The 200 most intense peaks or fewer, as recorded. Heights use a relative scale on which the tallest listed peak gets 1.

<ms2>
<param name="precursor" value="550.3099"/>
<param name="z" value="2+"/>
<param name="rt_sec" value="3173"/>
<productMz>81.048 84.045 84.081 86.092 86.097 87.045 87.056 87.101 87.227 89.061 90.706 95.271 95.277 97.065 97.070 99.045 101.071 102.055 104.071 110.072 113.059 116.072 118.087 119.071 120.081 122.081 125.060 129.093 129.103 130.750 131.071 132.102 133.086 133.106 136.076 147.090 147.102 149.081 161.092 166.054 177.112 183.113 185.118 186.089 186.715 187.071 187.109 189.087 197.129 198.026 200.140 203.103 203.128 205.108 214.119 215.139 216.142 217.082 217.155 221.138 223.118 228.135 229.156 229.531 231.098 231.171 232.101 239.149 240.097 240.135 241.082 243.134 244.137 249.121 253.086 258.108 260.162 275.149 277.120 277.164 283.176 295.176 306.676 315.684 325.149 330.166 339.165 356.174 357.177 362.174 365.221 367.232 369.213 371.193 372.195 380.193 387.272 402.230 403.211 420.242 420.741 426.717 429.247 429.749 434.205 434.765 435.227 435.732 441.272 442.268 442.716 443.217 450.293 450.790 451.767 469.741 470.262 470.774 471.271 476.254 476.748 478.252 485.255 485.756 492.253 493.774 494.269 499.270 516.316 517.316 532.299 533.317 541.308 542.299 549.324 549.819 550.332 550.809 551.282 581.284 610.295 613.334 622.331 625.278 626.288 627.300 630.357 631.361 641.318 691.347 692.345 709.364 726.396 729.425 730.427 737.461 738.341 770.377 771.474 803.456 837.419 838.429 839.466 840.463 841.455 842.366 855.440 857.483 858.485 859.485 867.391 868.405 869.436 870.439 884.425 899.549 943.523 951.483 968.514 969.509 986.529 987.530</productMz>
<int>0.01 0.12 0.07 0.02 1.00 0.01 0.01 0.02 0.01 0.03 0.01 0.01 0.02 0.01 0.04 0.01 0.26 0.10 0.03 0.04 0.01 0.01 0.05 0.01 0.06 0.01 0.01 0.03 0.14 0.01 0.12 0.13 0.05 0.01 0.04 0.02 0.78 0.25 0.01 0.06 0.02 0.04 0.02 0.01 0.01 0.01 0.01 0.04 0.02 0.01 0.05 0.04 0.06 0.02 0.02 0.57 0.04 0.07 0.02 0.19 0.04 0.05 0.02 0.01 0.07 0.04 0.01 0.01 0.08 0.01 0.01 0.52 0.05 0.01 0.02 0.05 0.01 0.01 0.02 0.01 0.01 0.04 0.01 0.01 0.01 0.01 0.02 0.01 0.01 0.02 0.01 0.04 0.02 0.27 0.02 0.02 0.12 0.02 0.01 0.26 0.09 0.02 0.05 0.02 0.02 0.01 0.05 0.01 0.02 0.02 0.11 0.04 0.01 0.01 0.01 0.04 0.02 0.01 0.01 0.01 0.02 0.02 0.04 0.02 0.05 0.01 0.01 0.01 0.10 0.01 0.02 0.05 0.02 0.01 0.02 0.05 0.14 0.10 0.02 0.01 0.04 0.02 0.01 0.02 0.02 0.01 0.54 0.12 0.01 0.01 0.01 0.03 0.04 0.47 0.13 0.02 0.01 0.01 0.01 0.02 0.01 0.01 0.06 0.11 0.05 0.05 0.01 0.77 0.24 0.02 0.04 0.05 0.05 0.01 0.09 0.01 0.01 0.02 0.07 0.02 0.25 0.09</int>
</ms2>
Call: IEQVNERVL
Confidence in the match: firm, 99%
Mods: none
Elemental formula: C47H82N14O16
Calculated mass: 1098.6033 Da
Matched intensity: 61%
Backbone bonds with an ion: 8 of 8
From protein: TCF3 fusion partner (TFPT, P0C1Z6)
Position in protein: 92-100
Organism: Homo sapiens
Order taken from the database: none
Assignments: y1 132.102, y2 231.171, y3 387.272, y4 516.316, y5 630.357, y5^2 315.684, y6 729.425, y6^2 365.221, y7 857.483, y7^2 429.247, y8 986.529, b2 243.134, b3 371.193, b4 470.262, b7^2 435.227, b8 968.514, y5-NH3 613.334, y5-H2O^2 306.676, y7-H2O 839.466, y7-NH3 840.463, y7-H2O^2 420.242, y8-NH3^2 485.255, b7-NH3^2 426.717, b8-NH3 951.483, b8-NH3^2 476.254, a2 215.139, a4 442.268, parent-H2O^2 541.308, internal QV-CO 200.140, internal VN 214.119, internal QV 228.135, internal EQ-H2O 240.097, internal EQ 258.108, internal EQV-H2O 339.165, internal EQV 357.177, Imm-E-H2O 84.045, Imm-L/I 86.097, Imm-N 87.056, Imm-Q 101.071, Imm-E 102.055, Imm-L/I iso1 87.101, y1 iso1 133.106, a2 iso1 216.142, b2 iso1 244.137, b3 iso1 372.195, y7-H2O^2 iso1 420.741, y7^2 iso1 429.749, b7^2 iso1 435.732, y8-NH3^2 iso1 485.756, y4 iso1 517.316, y5 iso1 631.361, y6 iso1 730.427, y7 iso1 858.485, y7 iso2 859.485, b8 iso1 969.509, y8 iso1 987.530

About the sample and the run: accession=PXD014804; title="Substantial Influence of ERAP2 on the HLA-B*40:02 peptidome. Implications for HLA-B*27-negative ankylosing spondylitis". The specimen is from Homo sapiens. Experimental condition: strain: HMy2.C1R transfected with HLA-B*40:02; material: B lymphoblastoid cells; extract: HLA class I-bound peptides (W6/32 immunoaffinity, acid elution). The spectra come from peptides that were not subjected to protease digestion. The peptide ions were fragmented by HCD; the mass spectrometer was Q Exactive.